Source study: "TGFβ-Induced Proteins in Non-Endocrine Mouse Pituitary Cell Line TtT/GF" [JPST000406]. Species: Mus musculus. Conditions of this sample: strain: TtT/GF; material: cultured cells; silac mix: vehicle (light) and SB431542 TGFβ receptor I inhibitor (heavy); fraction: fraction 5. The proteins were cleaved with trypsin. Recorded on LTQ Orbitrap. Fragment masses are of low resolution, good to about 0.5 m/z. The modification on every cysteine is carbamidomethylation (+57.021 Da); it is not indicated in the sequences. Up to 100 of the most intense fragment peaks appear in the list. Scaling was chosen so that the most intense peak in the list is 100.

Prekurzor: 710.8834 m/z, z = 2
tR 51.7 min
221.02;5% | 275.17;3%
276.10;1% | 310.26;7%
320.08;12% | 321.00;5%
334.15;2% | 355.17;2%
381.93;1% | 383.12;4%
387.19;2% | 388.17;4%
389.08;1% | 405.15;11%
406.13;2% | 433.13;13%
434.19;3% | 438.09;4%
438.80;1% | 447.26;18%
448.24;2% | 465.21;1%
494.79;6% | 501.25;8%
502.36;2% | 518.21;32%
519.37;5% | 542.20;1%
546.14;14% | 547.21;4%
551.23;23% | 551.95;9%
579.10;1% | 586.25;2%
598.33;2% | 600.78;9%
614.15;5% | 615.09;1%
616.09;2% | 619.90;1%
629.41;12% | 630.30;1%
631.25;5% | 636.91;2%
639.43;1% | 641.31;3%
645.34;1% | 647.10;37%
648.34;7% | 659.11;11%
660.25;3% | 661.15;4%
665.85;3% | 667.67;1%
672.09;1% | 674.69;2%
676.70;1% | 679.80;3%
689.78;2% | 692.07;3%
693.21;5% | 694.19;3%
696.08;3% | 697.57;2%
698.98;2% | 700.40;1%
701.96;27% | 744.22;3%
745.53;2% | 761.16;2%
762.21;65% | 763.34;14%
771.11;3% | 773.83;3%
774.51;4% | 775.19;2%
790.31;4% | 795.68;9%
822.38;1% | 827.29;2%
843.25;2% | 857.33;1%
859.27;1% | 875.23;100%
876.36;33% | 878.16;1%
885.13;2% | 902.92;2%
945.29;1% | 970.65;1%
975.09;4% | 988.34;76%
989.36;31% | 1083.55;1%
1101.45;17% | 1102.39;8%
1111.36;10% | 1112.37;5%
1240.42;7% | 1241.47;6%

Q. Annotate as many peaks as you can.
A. 221.02 = b2 | 320.08 = b3 | 405.15 = a4 | 433.13 = b4 | 434.19 = b4 isotope | 438.09 = y7++ | 447.26 = y3 | 448.24 = y3 isotope | 494.79 = y8++ | 518.21 = y4 | 519.37 = y4 isotope | 546.14 = b5 | 547.21 = b5 isotope | 551.23 = y9++ | 600.78 = y10++ | 629.41 = y11++ | 631.25 = a6 | 641.31 = b6-H2O | 647.10 = y5 | 659.11 = b6 | 660.25 = b6 isotope | 701.96 = precursor-H2O++ | 744.22 = y6-H2O | 762.21 = y6 | 763.34 = y6 isotope | 875.23 = y7 | 876.36 = y7 isotope | 988.34 = y8 | 989.36 = y8 isotope | 1101.45 = y9 | 1102.39 = y9 isotope | 1111.36 = b10 | 1112.37 = b10 isotope | 1240.42 = b11 | 1241.47 = b11 isotope

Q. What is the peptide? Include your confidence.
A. {"YGVIILDEAHER(+6)": 0.99}

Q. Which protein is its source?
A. ATP-dependent RNA helicase DHX15 (Dhx15, O35286), residues 254 to 265.